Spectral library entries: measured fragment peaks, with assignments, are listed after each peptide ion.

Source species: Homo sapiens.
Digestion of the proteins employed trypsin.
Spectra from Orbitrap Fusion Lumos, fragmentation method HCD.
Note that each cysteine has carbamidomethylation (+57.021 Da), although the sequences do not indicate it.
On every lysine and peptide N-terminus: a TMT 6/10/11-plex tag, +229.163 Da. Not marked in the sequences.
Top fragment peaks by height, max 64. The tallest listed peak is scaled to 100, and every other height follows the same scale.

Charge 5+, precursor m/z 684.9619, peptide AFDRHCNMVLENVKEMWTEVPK
Mz = 110.071 rel_int = 5 ion = immonium H
Mz = 120.081 rel_int = 10 ion = immonium F
Mz = 136.076 rel_int = 4
Mz = 157.133 rel_int = 3
Mz = 159.091 rel_int = 10 ion = immonium W
Mz = 178.321 rel_int = 12
Mz = 178.341 rel_int = 5
Mz = 230.170 rel_int = 18 ion = intact tag
Mz = 237.168 rel_int = 21 ion = y2++
Mz = 376.276 rel_int = 24 ion = y1
Mz = 421.194 rel_int = 3 ion = b8+++
Mz = 433.298 rel_int = 4
Mz = 439.259 rel_int = 2
Mz = 473.329 rel_int = 100 ion = y2
Mz = 487.308 rel_int = 3 ion = KE internal
Mz = 496.263 rel_int = 3
Mz = 543.336 rel_int = 3
Mz = 555.356 rel_int = 3
Mz = 557.326 rel_int = 5
Mz = 563.306 rel_int = 3 ion = b3
Mz = 565.777 rel_int = 2 ion = b7++
Mz = 572.393 rel_int = 4 ion = y3
Mz = 612.403 rel_int = 2
Mz = 618.815 rel_int = 4
Mz = 631.291 rel_int = 6 ion = b8++
Mz = 655.833 rel_int = 4
Mz = 656.084 rel_int = 5
Mz = 680.825 rel_int = 10 ion = b9++
Mz = 701.435 rel_int = 3 ion = y4
Mz = 704.393 rel_int = 6
Mz = 725.053 rel_int = 9 ion = b14+++
Mz = 737.369 rel_int = 7 ion = b10++
Mz = 753.419 rel_int = 2
Mz = 759.068 rel_int = 4
Mz = 768.065 rel_int = 18 ion = b15+++
Mz = 768.399 rel_int = 32 ion = b15+++ M+1
Mz = 801.888 rel_int = 8 ion = b11++
Mz = 802.404 rel_int = 8
Mz = 808.432 rel_int = 4
Mz = 811.745 rel_int = 15 ion = b16+++
Mz = 812.078 rel_int = 26 ion = b16+++ M+1
Mz = 831.084 rel_int = 3
Mz = 831.433 rel_int = 3
Mz = 836.942 rel_int = 3
Mz = 851.447 rel_int = 3
Mz = 858.435 rel_int = 4
Mz = 858.761 rel_int = 10
Mz = 858.915 rel_int = 7 ion = b12++
Mz = 859.421 rel_int = 12 ion = b12++ M+1
Mz = 864.444 rel_int = 5
Mz = 873.775 rel_int = 3 ion = b17+++
Mz = 874.108 rel_int = 6 ion = b17+++ M+1
Mz = 892.784 rel_int = 3
Mz = 893.447 rel_int = 3
Mz = 901.451 rel_int = 6
Mz = 901.782 rel_int = 15
Mz = 907.458 rel_int = 3 ion = b18+++
Mz = 907.789 rel_int = 7 ion = b18+++ M+1
Mz = 910.471 rel_int = 3
Mz = 941.473 rel_int = 3
Mz = 941.803 rel_int = 6
Mz = 944.799 rel_int = 6
Mz = 950.466 rel_int = 8 ion = b19+++
Mz = 950.800 rel_int = 18 ion = b19+++ M+1
Posterior probability: 99%

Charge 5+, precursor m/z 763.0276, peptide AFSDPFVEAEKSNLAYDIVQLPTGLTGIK
Mz = 120.080 rel_int = 28 ion = immonium F
Mz = 136.075 rel_int = 20 ion = immonium Y
Mz = 178.314 rel_int = 7
Mz = 178.332 rel_int = 45
Mz = 201.123 rel_int = 10 ion = VE-CO internal
Mz = 228.134 rel_int = 15 ion = NL internal
Mz = 229.118 rel_int = 11 ion = VE internal
Mz = 230.170 rel_int = 28 ion = intact tag
Mz = 238.118 rel_int = 11 ion = PTG-H2O internal
Mz = 256.129 rel_int = 8 ion = PTG internal
Mz = 301.207 rel_int = 8 ion = b1
Mz = 324.216 rel_int = 8 ion = y4++
Mz = 341.218 rel_int = 19 ion = IVQ internal
Mz = 350.134 rel_int = 10 ion = FSD internal
Mz = 369.213 rel_int = 9 ion = LPTG internal
Mz = 374.197 rel_int = 31
Mz = 376.276 rel_int = 87 ion = y1
Mz = 447.731 rel_int = 12
Mz = 452.250 rel_int = 7
Mz = 489.360 rel_int = 35 ion = y2
Mz = 497.267 rel_int = 20
Mz = 499.316 rel_int = 10 ion = y8-H2O++
Mz = 508.321 rel_int = 17 ion = y8++
Mz = 546.381 rel_int = 77 ion = y3
Mz = 558.346 rel_int = 8 ion = AEK internal
Mz = 559.331 rel_int = 8
Mz = 561.787 rel_int = 14
Mz = 641.452 rel_int = 11
Mz = 647.430 rel_int = 61 ion = y4
Mz = 650.334 rel_int = 100 ion = b4
Mz = 665.359 rel_int = 24
Mz = 687.385 rel_int = 10 ion = EAEK internal
Mz = 717.751 rel_int = 7
Mz = 747.388 rel_int = 27 ion = b5
Mz = 760.763 rel_int = 14
Mz = 784.109 rel_int = 11
Mz = 801.460 rel_int = 8
Mz = 817.532 rel_int = 15 ion = y6
Mz = 818.553 rel_int = 7
Mz = 840.458 rel_int = 21 ion = b11++
Mz = 840.957 rel_int = 25 ion = b11++ M+1
Mz = 866.466 rel_int = 16 ion = a6
Mz = 872.499 rel_int = 8
Mz = 883.971 rel_int = 9 ion = b12++
Mz = 884.477 rel_int = 14 ion = b12++ M+1
Mz = 894.455 rel_int = 71 ion = b6
Mz = 918.581 rel_int = 7 ion = y7
Mz = 940.993 rel_int = 26 ion = b13++
Mz = 941.492 rel_int = 34 ion = b13++ M+1
Mz = 972.573 rel_int = 10
Mz = 993.521 rel_int = 15 ion = b7
Mz = 997.575 rel_int = 22
Mz = 998.035 rel_int = 20
Mz = 998.596 rel_int = 13
Mz = 1001.532 rel_int = 7
Mz = 1015.633 rel_int = 60 ion = y8
Mz = 1021.543 rel_int = 8
Mz = 1033.051 rel_int = 22 ion = b15++
Mz = 1128.707 rel_int = 9
Mz = 1163.597 rel_int = 6
Mz = 1172.099 rel_int = 39 ion = b17++
Mz = 1229.146 rel_int = 10
Mz = 1278.172 rel_int = 9 ion = b19++
Mz = 1342.709 rel_int = 7
Posterior probability: 99%

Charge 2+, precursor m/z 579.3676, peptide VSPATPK
Mz = 110.071 rel_int = 9
Mz = 136.076 rel_int = 5
Mz = 141.102 rel_int = 12 ion = PA-CO internal
Mz = 169.096 rel_int = 8 ion = PA internal
Mz = 173.150 rel_int = 5
Mz = 175.119 rel_int = 16
Mz = 175.156 rel_int = 6
Mz = 178.322 rel_int = 19
Mz = 178.341 rel_int = 4
Mz = 186.153 rel_int = 3
Mz = 188.161 rel_int = 5
Mz = 204.133 rel_int = 4
Mz = 211.144 rel_int = 4
Mz = 230.170 rel_int = 100 ion = intact tag
Mz = 248.181 rel_int = 9
Mz = 256.129 rel_int = 9 ion = SPA internal
Mz = 266.692 rel_int = 4
Mz = 301.208 rel_int = 4
Mz = 301.244 rel_int = 28 ion = a1
Mz = 317.203 rel_int = 5
Mz = 329.239 rel_int = 38 ion = b1
Mz = 376.277 rel_int = 18 ion = y1
Mz = 386.261 rel_int = 5
Mz = 388.221 rel_int = 16
Mz = 388.277 rel_int = 6 ion = a2
Mz = 416.272 rel_int = 36 ion = b2
Mz = 473.331 rel_int = 80 ion = y2
Mz = 500.347 rel_int = 4
Mz = 522.762 rel_int = 6
Mz = 556.367 rel_int = 8 ion = y3-H2O
Mz = 557.360 rel_int = 11
Mz = 557.996 rel_int = 6
Mz = 558.343 rel_int = 5
Mz = 570.356 rel_int = 9
Mz = 574.381 rel_int = 14 ion = y3
Mz = 584.364 rel_int = 14 ion = b4
Mz = 603.312 rel_int = 5
Mz = 641.384 rel_int = 4
Mz = 645.416 rel_int = 7 ion = y4
Mz = 647.409 rel_int = 4
Mz = 657.416 rel_int = 7 ion = a5
Mz = 685.412 rel_int = 24 ion = b5
Mz = 700.369 rel_int = 13
Mz = 701.362 rel_int = 5
Mz = 719.758 rel_int = 4
Mz = 730.434 rel_int = 7
Mz = 742.469 rel_int = 36 ion = y5
Mz = 785.488 rel_int = 4
Mz = 789.979 rel_int = 4
Mz = 790.457 rel_int = 5
Mz = 800.483 rel_int = 4
Mz = 812.526 rel_int = 4
Mz = 815.517 rel_int = 5
Mz = 828.465 rel_int = 7
Mz = 829.499 rel_int = 39 ion = y6
Mz = 843.517 rel_int = 4
Mz = 876.423 rel_int = 18
Mz = 928.558 rel_int = 10
Mz = 947.461 rel_int = 15
Mz = 983.576 rel_int = 4
Mz = 999.572 rel_int = 9
Mz = 1000.592 rel_int = 25
Mz = 1001.592 rel_int = 27
Mz = 1002.604 rel_int = 34
Posterior probability: 99%